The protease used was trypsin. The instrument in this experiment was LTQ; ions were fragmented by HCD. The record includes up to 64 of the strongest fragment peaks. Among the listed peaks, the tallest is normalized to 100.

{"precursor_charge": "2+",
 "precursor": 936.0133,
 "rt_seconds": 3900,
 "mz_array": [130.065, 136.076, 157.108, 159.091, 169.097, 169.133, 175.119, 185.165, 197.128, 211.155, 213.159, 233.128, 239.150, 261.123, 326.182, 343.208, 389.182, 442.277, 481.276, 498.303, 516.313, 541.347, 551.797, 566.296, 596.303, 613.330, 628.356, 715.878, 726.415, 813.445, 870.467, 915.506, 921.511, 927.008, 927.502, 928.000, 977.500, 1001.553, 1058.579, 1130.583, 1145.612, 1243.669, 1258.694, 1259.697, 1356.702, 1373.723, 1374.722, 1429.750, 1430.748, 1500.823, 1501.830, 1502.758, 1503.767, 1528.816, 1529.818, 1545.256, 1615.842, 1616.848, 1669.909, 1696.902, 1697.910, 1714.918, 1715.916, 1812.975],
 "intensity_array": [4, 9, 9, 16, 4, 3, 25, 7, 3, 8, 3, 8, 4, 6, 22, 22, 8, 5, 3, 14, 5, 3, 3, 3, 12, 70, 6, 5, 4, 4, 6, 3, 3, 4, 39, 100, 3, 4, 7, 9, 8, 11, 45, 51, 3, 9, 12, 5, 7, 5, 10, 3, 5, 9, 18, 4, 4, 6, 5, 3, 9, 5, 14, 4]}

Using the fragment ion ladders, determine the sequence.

Precursor: m/z 936.0133; charge: 2+; neutral mass: 1870.012 Da.

Here is the y series, read from the C-terminus and starting from water plus a proton (19.018):
y1 175.119: +156.101 = R
y3 343.208: +168.089 = maybe A + P; order not shown
y4 442.277: +99.069 = V
y5 628.356: +186.079 = W
y? 1001.553: +373.197 = a stretch that the mass alone does not identify
y? 1058.579: +57.026 = G
y? 1145.612: +87.033 = S
y? 1258.694: +113.082 = L/I
y? 1373.723: +115.029 = D
y? 1502.758: +129.035 = E
y? 1615.842: +113.084 = L/I
y? 1714.918: +99.076 = V
The whole peptide (MH+) lies 156.10 above the last y ion, matching R

b ladder as read from the N-terminus, with a proton (1.007) as the base:
b? 498.303: +497.296 = a stretch that the mass alone does not identify
b? 613.330: +115.027 = D
b? 726.415: +113.085 = L/I
b? 813.445: +87.030 = S
b? 870.467: +57.022 = G
b? 1130.583: +260.116 = maybe L/I + M(+15.99), or P + Y; order not shown
b? 1243.669: +113.086 = L/I
b? 1429.750: +186.081 = W
b? 1528.816: +99.066 = V
b? 1696.902: +168.086 = maybe A + P; order not shown
Difference between MH+ less water and the last b ion: 156.11 = R

Sequence with mass gaps: RVLEDLSG{260.116}LWV{168.086}R. L stands for leucine or isoleucine, which have the same mass.

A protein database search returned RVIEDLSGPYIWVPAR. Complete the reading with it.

260.116: PY, 260.116 by calculation
168.086: PA, 168.090 by calculation
Whole peptide: calculated 1870.010 Da, measured 1870.012.

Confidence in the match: 99%
Marked peaks: 175.119 y1; 343.208 y3; 442.277 y4; 628.356 y5; 1001.553 y8; 1058.579 y9; 1145.612 y10; 1258.694 y11; 1373.723 y12; 1502.758 y13; 1615.842 y14; 1714.918 y15; 498.303 b4; 613.330 b5; 726.415 b6; 813.445 b7; 870.467 b8; 1130.583 b10; 1243.669 b11; 1429.750 b12; 1528.816 b13; 1696.902 b15; 157.108 y1-H2O; 326.182 y3-NH3; 1356.702 y12-NH3; 239.150 b2-NH3; 481.276 b4-NH3; 596.303 b5-NH3; 1500.823 a13; 927.008 p-H2O^2; 927.502 p-NH3^2; 169.097 PA internal; 169.133 VP-CO internal; 185.165 VI-CO internal; 197.128 VP internal; 213.159 VI internal; 233.128 PY-CO internal; 261.123 PY internal; 136.076 immonium Y; 159.091 immonium W; 1259.697 y11 isotope; 1374.722 y12 isotope; 1430.748 b12 isotope; 1503.767 y13 isotope; 1616.848 y14 isotope